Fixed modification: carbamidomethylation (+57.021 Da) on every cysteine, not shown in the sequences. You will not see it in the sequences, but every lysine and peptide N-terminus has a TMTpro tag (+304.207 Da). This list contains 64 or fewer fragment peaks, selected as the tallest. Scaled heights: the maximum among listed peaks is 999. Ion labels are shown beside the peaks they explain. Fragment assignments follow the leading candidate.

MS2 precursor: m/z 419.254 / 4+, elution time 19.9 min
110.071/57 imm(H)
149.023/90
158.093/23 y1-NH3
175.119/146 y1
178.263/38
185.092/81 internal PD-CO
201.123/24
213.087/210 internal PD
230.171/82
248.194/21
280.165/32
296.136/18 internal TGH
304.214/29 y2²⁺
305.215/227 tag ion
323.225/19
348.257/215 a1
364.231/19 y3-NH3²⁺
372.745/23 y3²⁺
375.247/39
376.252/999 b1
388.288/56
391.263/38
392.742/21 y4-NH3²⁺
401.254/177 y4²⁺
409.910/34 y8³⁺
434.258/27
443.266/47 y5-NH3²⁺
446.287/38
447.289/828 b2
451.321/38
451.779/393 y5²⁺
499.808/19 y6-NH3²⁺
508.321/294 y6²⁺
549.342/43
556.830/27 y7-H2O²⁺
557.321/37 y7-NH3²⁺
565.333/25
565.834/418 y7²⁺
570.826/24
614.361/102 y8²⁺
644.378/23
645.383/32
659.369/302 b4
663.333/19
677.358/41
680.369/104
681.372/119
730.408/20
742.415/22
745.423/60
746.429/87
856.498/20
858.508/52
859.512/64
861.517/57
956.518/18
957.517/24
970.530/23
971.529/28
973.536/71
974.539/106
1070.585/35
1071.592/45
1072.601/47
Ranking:
1. AAPDITGHKR - very high
Modifications: only the fixed ones | Calculated mass: 1672.9870 Da | Explained intensity: 73% | Bonds covered: 9 of 9 | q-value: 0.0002 | Stretches of unproven order: none

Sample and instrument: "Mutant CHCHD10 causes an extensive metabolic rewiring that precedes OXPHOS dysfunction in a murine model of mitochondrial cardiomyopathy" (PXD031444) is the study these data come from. The sample originates from Mus musculus. The sample: material: heart. enzyme=trypsin. The instrument in this experiment was Orbitrap Fusion Lumos; ions were fragmented by HCD.